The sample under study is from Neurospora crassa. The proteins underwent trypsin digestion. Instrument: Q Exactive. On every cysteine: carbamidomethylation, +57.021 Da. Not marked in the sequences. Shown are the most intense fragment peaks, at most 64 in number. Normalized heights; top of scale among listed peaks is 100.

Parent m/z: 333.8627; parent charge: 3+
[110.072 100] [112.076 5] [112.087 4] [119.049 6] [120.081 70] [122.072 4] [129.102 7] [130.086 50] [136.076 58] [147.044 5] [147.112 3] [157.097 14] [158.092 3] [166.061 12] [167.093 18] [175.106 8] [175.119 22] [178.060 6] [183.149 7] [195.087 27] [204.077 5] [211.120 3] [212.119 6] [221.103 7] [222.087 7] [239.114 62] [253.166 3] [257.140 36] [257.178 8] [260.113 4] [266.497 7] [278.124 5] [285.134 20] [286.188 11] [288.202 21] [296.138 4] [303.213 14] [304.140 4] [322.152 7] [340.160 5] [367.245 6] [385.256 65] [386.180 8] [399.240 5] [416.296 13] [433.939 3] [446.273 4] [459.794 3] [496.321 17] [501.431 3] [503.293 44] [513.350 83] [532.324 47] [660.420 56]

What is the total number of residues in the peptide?
It has 8 residues.

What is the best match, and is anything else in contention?
#1 TTHFPLRK (prob. 0.99)

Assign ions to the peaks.
110.072 -> imm H | 112.087 -> imm R-NH3 | 120.081 -> imm F | 129.102 -> y1-H2O | 130.086 -> y1-NH3 | 147.112 -> y1 | 175.106 -> a2 | 211.120 -> int(TH-CO) | 221.103 -> int(TH-H2O) | 239.114 -> int(TH) | 257.140 -> int(HF-CO) | 257.178 -> y4++ | 266.497 -> y6+++ | 285.134 -> int(HF) | 286.188 -> y2-NH3 | 303.213 -> y2 | 322.152 -> b3-H2O | 340.160 -> b3 | 367.245 -> int(PLR) | 386.180 -> int(THF) | 399.240 -> y6++ | 416.296 -> y3 | 496.321 -> y4-NH3 | 513.350 -> y4 | 660.420 -> y5